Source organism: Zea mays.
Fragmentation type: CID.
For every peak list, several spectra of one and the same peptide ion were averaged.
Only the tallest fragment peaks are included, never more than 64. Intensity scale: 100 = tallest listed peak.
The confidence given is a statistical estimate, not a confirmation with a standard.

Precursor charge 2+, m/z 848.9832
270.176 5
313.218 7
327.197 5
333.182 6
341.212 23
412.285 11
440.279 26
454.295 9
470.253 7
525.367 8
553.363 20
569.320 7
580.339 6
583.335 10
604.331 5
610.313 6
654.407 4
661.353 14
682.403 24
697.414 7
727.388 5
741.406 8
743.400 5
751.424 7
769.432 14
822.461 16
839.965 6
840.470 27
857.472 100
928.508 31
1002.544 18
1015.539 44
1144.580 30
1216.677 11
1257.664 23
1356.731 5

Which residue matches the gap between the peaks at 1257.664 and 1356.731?
Measured gap 99.067 versus residue mass 99.068: a match to valine (V).

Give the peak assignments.
333.182 (y(3) +ASR); 604.331 (y(6) +SAI); 661.353 (y(7) +G); 857.472 (y(9) +PV); 928.508 (y(10) +A); 1015.539 (y(11) +S); 1144.580 (y(12) +E); 1257.664 (y(13) +L); 1356.731 (y(14) +V); 270.176 (b(3) +LVG); 341.212 (b(4) +A); 440.279 (b(5) +V); 553.363 (b(6) +L); 682.403 (b(7) +E); 769.432 (b(8) +S); 840.470 (b(9) +A); 743.400 (y(8)-NH3); 751.424 (b(8)-H2O); 822.461 (b(9)-H2O); 313.218 (a(4)); 412.285 (a(5)); 525.367 (a(6)); 654.407 (a(7)); 839.965 (p-H2O^2); 327.197 (int(VGAV))

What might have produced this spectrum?
LVGAVLESAPVGSAIASR
Confidence in the match: secure

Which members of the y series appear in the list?
y3, y6, y7, y9, y10, y11, y12, y13 and y14.

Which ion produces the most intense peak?
That's y(9) at m/z 857.472, in other words the last 9 residues (PVGSAIASR), charge 1+.